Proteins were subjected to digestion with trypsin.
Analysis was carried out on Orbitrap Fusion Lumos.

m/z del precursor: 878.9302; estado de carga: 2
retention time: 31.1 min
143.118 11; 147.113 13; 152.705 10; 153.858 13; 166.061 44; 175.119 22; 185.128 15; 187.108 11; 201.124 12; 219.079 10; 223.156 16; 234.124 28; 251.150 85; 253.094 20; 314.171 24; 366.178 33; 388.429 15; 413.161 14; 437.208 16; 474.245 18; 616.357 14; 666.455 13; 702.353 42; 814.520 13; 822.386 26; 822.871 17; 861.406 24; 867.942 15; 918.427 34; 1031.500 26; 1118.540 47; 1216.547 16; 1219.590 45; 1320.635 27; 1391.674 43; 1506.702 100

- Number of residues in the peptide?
  Length: 16 residues.

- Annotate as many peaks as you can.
  y1: 175.12
y4: 474.25
y6: 702.35
y8: 918.43
y9: 1031.50
y10: 1118.54
y11: 1219.59
y12: 1320.64
y13: 1391.67
y14: 1506.70
y15^2: 822.39
b2: 251.15
b3: 366.18
b4: 437.21
a2: 223.16
int(SI): 201.12
int(HD): 253.09

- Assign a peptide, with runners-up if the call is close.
  #1 IHDATTSITN(+0.98)VENANR, probability 98%

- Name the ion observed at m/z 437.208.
  At m/z 437.208: b4, corresponding to the first 4 residues (IHDA), charge 1+.

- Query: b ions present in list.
  b2, b3 and b4.

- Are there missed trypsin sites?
  No.

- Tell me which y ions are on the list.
  y1, y4, y6, y8, y9, y10, y11, y12, y13, y14 and y15.